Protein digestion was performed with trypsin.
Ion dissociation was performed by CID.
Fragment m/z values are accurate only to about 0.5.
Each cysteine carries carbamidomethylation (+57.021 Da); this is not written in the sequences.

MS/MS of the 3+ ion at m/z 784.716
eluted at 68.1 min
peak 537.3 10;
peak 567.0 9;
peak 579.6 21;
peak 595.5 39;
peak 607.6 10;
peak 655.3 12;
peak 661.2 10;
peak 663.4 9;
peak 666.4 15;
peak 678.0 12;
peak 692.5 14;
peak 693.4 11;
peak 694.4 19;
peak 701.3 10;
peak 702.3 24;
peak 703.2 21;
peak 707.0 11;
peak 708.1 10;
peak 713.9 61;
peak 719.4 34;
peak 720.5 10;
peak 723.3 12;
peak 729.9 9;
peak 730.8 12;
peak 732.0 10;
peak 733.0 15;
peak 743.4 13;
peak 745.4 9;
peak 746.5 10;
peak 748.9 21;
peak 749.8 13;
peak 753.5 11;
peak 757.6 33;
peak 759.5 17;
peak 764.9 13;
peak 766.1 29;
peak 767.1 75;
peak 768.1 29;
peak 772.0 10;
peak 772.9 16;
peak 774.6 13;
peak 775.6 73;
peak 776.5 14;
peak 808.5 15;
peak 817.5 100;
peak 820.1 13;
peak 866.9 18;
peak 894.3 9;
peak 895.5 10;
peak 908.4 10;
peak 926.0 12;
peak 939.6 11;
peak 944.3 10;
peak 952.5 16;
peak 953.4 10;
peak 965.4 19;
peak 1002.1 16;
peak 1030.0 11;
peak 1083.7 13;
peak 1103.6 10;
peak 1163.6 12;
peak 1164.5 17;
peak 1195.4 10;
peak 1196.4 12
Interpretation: SVYVGNVPQNVTEADLENEFK
Posterior probability: 0.99
Formula: C103H158N26O37; Calculated mass: 2351.1281 Da; Share of listed intensity explained: 29%; Backbone bonds with an ion: 12 of 20; Observed mass: 2351.126 Da; Order not shown by the fragments: S1-V2, G5-N6, P8-V11, T12-E13, D15-L16, N18-E19
Annotated peaks:
* 537.3 = y4
* 579.6 = b11++
* 666.4 = y5
* 694.4 = b13++
* 719.4 = b7
* 720.5 = b7 13C
* 729.9 = b14++
* 817.5 = y14++
* 866.9 = y15++
* 894.3 = y7
* 908.4 = b17++
* 952.5 = y17++
* 965.4 = y8
* 1002.1 = y18++
* 1030.0 = b19++
* 1083.7 = y19++
* 1103.6 = b20++
* 1195.4 = y10